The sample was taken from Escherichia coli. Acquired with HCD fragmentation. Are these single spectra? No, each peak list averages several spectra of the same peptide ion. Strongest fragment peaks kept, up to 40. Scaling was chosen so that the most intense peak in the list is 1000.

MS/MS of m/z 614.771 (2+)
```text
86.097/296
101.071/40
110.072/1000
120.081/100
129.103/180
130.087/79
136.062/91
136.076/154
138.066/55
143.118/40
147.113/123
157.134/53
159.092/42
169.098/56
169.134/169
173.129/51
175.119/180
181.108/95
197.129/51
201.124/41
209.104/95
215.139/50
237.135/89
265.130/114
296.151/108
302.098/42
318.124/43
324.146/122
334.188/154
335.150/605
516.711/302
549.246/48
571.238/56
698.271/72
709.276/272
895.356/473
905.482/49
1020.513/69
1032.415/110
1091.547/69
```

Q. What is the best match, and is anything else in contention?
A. PVHWC[Carbamidomethyl]VDC[Carbamidomethyl]R
Chance of being right: 0.99
Not ruled out: n/a

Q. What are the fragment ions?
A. {"110.072": "H immonium", "335.150": "y2", "895.356": "y6", "516.711": "y7++", "709.276": "y5", "175.119": "y1", "169.134": "a2", "334.188": "b3", "324.146": "int HW", "1032.415": "y7", "296.151": "int HW-CO", "237.135": "int VH", "197.129": "b2", "549.246": "y4", "318.124": "y2-NH3", "159.092": "W immonium"}

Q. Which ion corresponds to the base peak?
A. The m/z 110.072 peak is H immonium, meaning the immonium ion of histidine.